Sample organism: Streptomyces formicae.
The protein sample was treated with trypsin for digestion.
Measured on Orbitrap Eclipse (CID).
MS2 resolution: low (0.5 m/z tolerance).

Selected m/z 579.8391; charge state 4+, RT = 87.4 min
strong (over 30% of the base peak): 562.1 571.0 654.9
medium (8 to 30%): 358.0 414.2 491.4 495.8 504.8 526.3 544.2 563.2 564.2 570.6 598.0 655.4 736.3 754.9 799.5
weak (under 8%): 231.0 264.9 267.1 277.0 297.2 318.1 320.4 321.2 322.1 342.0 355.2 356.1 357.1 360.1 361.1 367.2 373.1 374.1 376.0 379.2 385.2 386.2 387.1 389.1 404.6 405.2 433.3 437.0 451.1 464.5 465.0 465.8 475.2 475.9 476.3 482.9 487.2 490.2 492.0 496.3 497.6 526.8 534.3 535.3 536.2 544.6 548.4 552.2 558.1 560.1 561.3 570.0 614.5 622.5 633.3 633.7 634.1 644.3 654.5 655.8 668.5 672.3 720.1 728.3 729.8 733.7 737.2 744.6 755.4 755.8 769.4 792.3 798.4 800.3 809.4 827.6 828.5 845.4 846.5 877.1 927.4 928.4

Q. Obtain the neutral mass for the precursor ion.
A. The m/z less the proton mass (1.00728), all multiplied by 4, is 2315.327 Da.

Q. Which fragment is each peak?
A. 564.2 (y2) | 526.3 (y6²⁺) | 562.1 (y7²⁺) | 654.9 (y8²⁺) | 736.3 (y9²⁺) | 491.4 (y9³⁺) | 475.2 (b2) | 504.8 (b7²⁺) | 598.0 (b8²⁺) | 754.9 (b11²⁺) | 495.8 (b7-H2O²⁺)

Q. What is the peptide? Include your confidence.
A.
#1 [TMTpro]-GLPATTYWASRPFLK[TMTpro]: 99%

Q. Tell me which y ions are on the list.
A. y2, y6, y7, y8 and y9.

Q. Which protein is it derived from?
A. ThiJ/PfpI family protein (KY5_0869, A0A291Q318), residues 169 to 183.